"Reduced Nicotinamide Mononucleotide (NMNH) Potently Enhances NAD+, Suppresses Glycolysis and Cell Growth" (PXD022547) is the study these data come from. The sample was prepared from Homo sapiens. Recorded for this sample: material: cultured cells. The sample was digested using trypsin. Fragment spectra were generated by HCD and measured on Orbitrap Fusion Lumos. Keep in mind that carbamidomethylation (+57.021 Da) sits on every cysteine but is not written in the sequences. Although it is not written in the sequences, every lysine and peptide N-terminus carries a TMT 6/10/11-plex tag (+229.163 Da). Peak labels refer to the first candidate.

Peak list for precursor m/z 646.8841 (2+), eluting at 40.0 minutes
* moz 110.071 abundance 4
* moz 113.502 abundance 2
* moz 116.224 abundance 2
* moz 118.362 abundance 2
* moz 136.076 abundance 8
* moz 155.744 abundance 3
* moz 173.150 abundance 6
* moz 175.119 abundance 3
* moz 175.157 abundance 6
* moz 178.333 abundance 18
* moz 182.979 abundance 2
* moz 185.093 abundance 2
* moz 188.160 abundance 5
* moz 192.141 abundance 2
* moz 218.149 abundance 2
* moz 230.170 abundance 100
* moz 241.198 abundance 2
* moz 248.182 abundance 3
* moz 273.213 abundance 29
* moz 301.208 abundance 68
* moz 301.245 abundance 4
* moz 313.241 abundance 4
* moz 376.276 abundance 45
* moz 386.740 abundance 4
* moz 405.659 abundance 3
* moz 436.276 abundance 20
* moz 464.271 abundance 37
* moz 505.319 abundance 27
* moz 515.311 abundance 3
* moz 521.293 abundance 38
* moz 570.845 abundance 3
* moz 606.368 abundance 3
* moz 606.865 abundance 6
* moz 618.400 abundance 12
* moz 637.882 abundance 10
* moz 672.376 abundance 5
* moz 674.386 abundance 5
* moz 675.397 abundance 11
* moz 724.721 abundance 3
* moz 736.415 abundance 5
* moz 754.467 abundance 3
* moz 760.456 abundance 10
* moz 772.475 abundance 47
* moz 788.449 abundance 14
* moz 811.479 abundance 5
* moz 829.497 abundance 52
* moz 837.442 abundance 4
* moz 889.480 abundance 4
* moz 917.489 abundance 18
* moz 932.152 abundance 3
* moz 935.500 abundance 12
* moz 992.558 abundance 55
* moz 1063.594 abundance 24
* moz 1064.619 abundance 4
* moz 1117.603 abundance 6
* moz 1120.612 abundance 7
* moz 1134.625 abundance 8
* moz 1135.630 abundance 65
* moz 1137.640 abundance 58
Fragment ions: immonium Y 136.076 | intact tag 230.170 | a1 273.213 | b1 301.208 | y1 376.276 | y5^2 386.740 | a2 436.276 | b2 464.271 | y2 505.319 | b3 521.293 | y3 618.400 | p-H2O^2 637.882 | y5-H2O 754.467 | a6 760.456 | y5 772.475 | b6 788.449 | y6-H2O 811.479 | y6 829.497 | b7 917.489 | y7 992.558
Top candidate: AYGPGLEK
Match confidence: secure, 99%
Modifications: only the fixed ones
Calculated mass: 1291.7542 Da
Explained intensity: 66%
Bond coverage: 6 of 7
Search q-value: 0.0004
Source protein: Filamin-B (FLNB, O75369)
Species: Homo sapiens
Observed mass: 1291.754 Da